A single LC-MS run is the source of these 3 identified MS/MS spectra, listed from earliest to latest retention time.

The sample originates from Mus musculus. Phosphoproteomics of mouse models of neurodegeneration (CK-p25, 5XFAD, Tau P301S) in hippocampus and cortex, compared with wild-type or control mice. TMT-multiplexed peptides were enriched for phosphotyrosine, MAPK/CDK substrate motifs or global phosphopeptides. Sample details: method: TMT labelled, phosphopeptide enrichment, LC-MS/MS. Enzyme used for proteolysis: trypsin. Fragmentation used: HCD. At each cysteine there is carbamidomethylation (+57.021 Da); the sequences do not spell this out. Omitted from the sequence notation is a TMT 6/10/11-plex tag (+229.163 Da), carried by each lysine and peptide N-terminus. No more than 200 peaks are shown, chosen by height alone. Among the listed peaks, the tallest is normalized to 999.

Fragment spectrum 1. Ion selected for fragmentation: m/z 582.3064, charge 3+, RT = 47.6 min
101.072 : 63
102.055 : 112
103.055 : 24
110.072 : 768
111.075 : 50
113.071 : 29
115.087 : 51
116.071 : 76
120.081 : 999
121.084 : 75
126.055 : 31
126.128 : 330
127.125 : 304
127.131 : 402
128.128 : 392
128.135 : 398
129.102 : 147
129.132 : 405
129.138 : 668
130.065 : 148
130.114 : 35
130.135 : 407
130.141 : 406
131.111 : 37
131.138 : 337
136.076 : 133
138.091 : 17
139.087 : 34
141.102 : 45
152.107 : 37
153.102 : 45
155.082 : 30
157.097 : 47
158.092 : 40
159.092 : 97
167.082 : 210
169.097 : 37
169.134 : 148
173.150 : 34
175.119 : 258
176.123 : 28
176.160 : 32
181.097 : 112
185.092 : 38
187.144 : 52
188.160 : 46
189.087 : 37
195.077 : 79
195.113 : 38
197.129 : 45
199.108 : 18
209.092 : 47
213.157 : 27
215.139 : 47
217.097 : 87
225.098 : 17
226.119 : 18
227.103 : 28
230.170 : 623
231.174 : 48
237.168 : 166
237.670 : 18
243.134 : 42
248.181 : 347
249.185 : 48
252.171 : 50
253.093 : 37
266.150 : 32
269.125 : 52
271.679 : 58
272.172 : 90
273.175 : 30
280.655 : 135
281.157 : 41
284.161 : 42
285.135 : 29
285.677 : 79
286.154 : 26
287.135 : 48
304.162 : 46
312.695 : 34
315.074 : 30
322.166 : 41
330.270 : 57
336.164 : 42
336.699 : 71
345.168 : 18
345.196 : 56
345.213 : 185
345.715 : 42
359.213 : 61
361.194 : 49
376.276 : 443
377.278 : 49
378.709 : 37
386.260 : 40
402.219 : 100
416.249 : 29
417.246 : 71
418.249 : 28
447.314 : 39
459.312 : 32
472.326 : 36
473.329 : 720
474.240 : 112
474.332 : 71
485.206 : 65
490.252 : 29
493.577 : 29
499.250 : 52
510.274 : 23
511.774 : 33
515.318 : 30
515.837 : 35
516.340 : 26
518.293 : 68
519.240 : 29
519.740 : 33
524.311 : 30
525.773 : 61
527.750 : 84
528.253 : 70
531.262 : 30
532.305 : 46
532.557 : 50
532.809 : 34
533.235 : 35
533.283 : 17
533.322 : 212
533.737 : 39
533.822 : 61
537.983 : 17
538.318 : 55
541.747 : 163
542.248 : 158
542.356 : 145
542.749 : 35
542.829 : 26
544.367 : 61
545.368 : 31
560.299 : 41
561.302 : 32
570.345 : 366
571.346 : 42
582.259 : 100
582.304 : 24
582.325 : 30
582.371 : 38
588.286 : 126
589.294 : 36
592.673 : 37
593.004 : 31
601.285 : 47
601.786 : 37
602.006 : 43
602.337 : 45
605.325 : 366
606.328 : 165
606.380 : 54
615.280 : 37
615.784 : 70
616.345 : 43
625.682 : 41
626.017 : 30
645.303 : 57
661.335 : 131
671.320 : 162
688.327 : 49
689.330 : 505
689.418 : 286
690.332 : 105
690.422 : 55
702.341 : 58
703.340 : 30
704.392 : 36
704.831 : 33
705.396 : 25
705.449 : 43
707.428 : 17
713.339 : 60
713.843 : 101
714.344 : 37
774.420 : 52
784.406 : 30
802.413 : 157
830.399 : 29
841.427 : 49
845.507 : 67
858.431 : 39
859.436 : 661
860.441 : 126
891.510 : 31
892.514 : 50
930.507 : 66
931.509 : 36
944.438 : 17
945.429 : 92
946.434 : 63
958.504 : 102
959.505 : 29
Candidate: EDGGTLGVFS[Phospho]PK
Reliability: 0.99
Intensity explained: 52%; Neutral mass: 1743.897 Da
Explained peaks: 376.276 [y1], 473.329 [y2], 237.168 [y2(2+)], 359.213 [b1], 474.240 [b2], 531.262 [b3], 588.286 [b4], 689.330 [b5], 802.413 [b6], 859.436 [b7], 958.504 [b8], 271.679 [y3-H3PO4(2+)], 689.418 [y4-H3PO4], 345.213 [y4-H3PO4(2+)], 845.507 [y6-H3PO4], 671.320 [b5-H2O], 784.406 [b6-H2O], 841.427 [b7-H2O], 661.335 [a5], 774.420 [a6], 930.507 [a8], 582.304 [precursor(3+)], 102.055 [immonium E], 120.081 [immonium F], 230.170 [cleaved tag], 126.128 [tag reporter], 127.125 [tag reporter], 127.131 [tag reporter], 128.128 [tag reporter], 128.135 [tag reporter], 129.132 [tag reporter], 129.138 [tag reporter], 130.135 [tag reporter], 130.141 [tag reporter], 131.138 [tag reporter], 121.084 [immonium F isotope], 231.174 [cleaved tag isotope], 237.670 [y2(2+) isotope], 345.715 [y4-H3PO4(2+) isotope], 377.278 [y1 isotope], 474.332 [y2 isotope], 589.294 [b4 isotope], 690.332 [b5 isotope], 690.422 [y4-H3PO4 isotope], 860.441 [b7 isotope], 931.509 [a8 isotope], 959.505 [b8 isotope]

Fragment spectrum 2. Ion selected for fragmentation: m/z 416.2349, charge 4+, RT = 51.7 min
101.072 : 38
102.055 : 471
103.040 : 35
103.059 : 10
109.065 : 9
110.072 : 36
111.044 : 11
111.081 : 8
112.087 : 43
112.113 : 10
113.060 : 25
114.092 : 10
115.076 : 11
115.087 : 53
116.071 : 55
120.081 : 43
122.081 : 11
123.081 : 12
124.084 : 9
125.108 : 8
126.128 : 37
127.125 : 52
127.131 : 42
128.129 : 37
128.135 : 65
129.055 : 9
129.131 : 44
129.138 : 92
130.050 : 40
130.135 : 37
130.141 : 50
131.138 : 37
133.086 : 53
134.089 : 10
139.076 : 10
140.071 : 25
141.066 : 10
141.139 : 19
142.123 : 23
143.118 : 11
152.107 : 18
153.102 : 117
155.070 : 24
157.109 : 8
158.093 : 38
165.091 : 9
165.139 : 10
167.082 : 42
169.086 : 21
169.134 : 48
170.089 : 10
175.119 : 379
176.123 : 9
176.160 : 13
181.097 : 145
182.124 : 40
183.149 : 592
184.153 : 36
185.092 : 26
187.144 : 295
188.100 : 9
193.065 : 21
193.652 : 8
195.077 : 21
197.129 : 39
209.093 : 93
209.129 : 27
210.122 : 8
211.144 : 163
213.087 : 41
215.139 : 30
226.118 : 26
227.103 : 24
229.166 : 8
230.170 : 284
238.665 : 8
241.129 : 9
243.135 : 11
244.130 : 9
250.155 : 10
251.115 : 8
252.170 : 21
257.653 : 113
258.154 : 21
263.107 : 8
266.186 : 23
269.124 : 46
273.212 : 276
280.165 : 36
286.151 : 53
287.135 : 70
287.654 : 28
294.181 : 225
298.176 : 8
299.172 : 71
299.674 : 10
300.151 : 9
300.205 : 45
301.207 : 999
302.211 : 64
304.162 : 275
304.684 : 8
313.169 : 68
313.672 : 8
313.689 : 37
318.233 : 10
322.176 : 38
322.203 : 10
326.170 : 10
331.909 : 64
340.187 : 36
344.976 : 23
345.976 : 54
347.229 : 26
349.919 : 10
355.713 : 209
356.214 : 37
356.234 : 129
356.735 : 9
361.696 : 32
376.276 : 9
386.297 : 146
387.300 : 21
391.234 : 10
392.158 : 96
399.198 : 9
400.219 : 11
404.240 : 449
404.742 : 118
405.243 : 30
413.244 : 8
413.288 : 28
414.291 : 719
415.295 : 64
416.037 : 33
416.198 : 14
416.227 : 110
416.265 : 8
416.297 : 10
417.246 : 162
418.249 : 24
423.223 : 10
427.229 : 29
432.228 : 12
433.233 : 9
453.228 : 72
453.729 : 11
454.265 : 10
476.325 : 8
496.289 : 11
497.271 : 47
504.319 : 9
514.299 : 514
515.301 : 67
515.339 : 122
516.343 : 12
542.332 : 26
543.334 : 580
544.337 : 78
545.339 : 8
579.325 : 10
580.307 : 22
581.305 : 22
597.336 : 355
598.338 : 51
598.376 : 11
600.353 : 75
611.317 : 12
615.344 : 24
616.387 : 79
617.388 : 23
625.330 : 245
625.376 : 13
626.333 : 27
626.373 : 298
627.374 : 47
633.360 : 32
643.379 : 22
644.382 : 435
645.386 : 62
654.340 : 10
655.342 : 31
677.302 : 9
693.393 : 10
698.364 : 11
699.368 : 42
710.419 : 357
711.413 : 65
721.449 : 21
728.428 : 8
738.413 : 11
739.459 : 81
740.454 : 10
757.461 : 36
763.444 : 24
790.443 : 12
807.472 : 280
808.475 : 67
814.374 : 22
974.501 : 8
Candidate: ALETIPIT[Phospho]PIER
Reliability: 0.99
Intensity explained: 74%; Neutral mass: 1660.910 Da
Explained peaks: 175.119 [y1], 304.162 [y2], 209.129 [y3(2+)], 514.299 [y4], 257.653 [y4(2+)], 453.228 [y7(2+)], 301.207 [b1], 414.291 [b2], 543.334 [b3], 644.382 [b4], 757.461 [b5], 157.109 [y1-H2O], 158.093 [y1-NH3], 286.151 [y2-H2O], 287.135 [y2-NH3], 400.219 [y3-NH3], 496.289 [y4-H2O], 497.271 [y4-NH3], 597.336 [y5-H3PO4], 677.302 [y5-H2O], 299.172 [y5-H3PO4(2+)], 710.419 [y6-H3PO4], 355.713 [y6-H3PO4(2+)], 807.472 [y7-H3PO4], 404.240 [y7-H3PO4(2+)], 626.373 [b4-H2O], 739.459 [b5-H2O], 273.212 [a1], 386.297 [a2], 515.339 [a3], 616.387 [a4], 183.149 [IP-CO internal], 187.144 [TI-CO internal], 197.129 [TI-H2O internal], 211.144 [IP internal], 215.139 [TI internal], 243.135 [LE internal], 322.176 [PIE-H2O internal], 340.187 [PIE internal], 392.158 [PIT[Phospho] internal], 102.055 [immonium E], 112.087 [immonium R-NH3], 230.170 [cleaved tag], 126.128 [tag reporter], 127.125 [tag reporter], 127.131 [tag reporter], 128.129 [tag reporter], 128.135 [tag reporter], 129.131 [tag reporter], 129.138 [tag reporter], 130.135 [tag reporter], 130.141 [tag reporter], 131.138 [tag reporter], 103.059 [immonium E isotope], 176.123 [y1 isotope], 184.153 [IP-CO internal isotope], 258.154 [y4(2+) isotope], 299.674 [y5-H3PO4(2+) isotope], 302.211 [b1 isotope], 356.214 [y6-H3PO4(2+) isotope], 387.300 [a2 isotope], 404.742 [y7-H3PO4(2+) isotope], 405.243 [y7-H3PO4(2+) 2nd isotope], 415.295 [b2 isotope], 453.729 [y7(2+) isotope], 515.301 [y4 isotope], 516.343 [a3 isotope], 544.337 [b3 isotope], 545.339 [b3 2nd isotope], 598.338 [y5-H3PO4 isotope], 617.388 [a4 isotope], 627.374 [b4-H2O isotope], 645.386 [b4 isotope], 808.475 [y7-H3PO4 isotope]

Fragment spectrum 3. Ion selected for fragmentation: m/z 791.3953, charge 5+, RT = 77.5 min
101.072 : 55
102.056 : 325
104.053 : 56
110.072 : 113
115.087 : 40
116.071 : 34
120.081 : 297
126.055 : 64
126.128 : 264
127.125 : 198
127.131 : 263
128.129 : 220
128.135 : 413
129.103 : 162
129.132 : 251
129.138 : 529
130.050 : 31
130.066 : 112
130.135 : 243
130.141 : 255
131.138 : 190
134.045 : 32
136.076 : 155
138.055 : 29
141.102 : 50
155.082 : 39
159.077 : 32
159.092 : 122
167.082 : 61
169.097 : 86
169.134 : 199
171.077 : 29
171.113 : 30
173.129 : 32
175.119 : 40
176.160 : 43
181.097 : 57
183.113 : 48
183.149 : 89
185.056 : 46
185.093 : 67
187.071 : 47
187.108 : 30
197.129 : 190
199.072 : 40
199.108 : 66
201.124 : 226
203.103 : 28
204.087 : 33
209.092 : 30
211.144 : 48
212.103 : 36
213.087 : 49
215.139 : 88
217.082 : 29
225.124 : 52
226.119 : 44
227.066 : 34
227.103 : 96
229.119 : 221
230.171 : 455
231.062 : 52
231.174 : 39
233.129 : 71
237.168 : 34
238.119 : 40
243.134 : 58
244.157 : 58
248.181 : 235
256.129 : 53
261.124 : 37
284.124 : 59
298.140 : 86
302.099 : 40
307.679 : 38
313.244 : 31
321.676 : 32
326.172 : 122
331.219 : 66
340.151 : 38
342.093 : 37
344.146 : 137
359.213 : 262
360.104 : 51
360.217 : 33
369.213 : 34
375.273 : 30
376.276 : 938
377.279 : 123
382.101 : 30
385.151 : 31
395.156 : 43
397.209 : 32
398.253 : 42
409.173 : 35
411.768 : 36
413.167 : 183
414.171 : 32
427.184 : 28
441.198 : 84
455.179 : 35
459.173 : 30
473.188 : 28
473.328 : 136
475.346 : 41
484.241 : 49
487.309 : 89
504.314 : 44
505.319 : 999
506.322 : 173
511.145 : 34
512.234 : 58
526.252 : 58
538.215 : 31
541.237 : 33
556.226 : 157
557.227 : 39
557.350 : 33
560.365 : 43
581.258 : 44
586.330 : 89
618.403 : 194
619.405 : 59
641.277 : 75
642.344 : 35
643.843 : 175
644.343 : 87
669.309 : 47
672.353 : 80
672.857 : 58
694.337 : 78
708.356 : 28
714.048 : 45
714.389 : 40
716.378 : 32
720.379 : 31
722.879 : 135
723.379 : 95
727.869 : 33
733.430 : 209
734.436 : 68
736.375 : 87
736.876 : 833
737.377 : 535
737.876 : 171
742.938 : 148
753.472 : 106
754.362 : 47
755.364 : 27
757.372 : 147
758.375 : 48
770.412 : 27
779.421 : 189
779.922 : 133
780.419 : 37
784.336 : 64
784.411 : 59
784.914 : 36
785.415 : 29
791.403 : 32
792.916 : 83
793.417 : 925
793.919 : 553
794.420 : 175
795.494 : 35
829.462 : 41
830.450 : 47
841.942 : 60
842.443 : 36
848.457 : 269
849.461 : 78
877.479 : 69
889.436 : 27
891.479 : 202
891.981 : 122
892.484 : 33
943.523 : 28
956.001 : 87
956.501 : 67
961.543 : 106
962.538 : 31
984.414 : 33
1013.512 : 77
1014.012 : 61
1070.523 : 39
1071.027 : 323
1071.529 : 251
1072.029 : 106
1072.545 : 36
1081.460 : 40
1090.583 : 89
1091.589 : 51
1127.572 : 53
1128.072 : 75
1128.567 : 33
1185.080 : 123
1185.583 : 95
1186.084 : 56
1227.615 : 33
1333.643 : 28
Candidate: EPWDGKDGELPVEDDIDLS[Phospho]DVELDDLEK
Reliability: 0.99
Intensity explained: 72%; Neutral mass: 3951.940 Da
Explained peaks: 376.276 [y1], 505.319 [y2], 618.403 [y3], 733.430 [y4], 848.457 [y5], 961.543 [y6], 1090.583 [y7], 359.213 [b1], 642.344 [b3], 757.372 [b4], 586.330 [b6(2+)], 643.843 [b7(2+)], 672.353 [b8(2+)], 736.876 [b9(2+)], 793.417 [b10(2+)], 841.942 [b11(2+)], 891.479 [b12(2+)], 956.001 [b13(2+)], 1013.512 [b14(2+)], 1071.027 [b15(2+)], 1127.572 [b16(2+)], 1185.080 [b17(2+)], 487.309 [y2-H2O], 244.157 [y2-H2O(2+)], 830.450 [y5-H2O], 943.523 [y6-H2O], 727.869 [b9-H2O(2+)], 784.411 [b10-H2O(2+)], 1333.643 [b20-H3PO4(2+)], 331.219 [a1], 159.077 [GE-CO internal], 169.134 [PV-CO internal], 183.149 [LP-CO internal], 187.071 [GE internal], 197.129 [PV internal], 201.124 [VE-CO internal], 211.144 [LP internal], 215.139 [EL-CO internal], 225.124 [EL-H2O internal], 229.119 [VE internal], 231.062 [DD internal], 243.134 [EL internal], 302.099 [DGE internal], 326.172 [PVE internal], 342.093 [EDD-H2O internal], 344.146 [VED internal], 360.104 [EDD internal], 382.101 [S[Phospho]DV internal], 397.209 [GELP internal], 441.198 [PVED internal], 459.173 [VEDD internal], 473.188 [EDDI internal], 511.145 [DLS[Phospho]D internal], 556.226 [PVEDD internal], 669.309 [PVEDDI internal], 102.056 [immonium E], 159.092 [immonium W], 230.171 [cleaved tag], 126.128 [tag reporter], 127.125 [tag reporter], 127.131 [tag reporter], 128.129 [tag reporter], 128.135 [tag reporter], 129.132 [tag reporter], 129.138 [tag reporter], 130.135 [tag reporter], 130.141 [tag reporter], 131.138 [tag reporter], 231.174 [cleaved tag isotope], 360.217 [b1 isotope], 377.279 [y1 isotope], 506.322 [y2 isotope], 557.227 [PVEDD internal isotope], 619.405 [y3 isotope], 644.343 [b7(2+) isotope], 672.857 [b8(2+) isotope], 734.436 [y4 isotope], 737.377 [b9(2+) isotope], 737.876 [b9(2+) 2nd isotope], 758.375 [b4 isotope], 784.914 [b10-H2O(2+) isotope], 785.415 [b10-H2O(2+) 2nd isotope], 793.919 [b10(2+) isotope], 794.420 [b10(2+) 2nd isotope], 842.443 [b11(2+) isotope], 849.461 [y5 isotope], 891.981 [b12(2+) isotope], 892.484 [b12(2+) 2nd isotope], 956.501 [b13(2+) isotope], 1014.012 [b14(2+) isotope], 1071.529 [b15(2+) isotope], 1072.029 [b15(2+) 2nd isotope], 1091.589 [y7 isotope], 1128.072 [b16(2+) isotope], 1128.567 [b16(2+) 2nd isotope], 1185.583 [b17(2+) isotope], 1186.084 [b17(2+) 2nd isotope]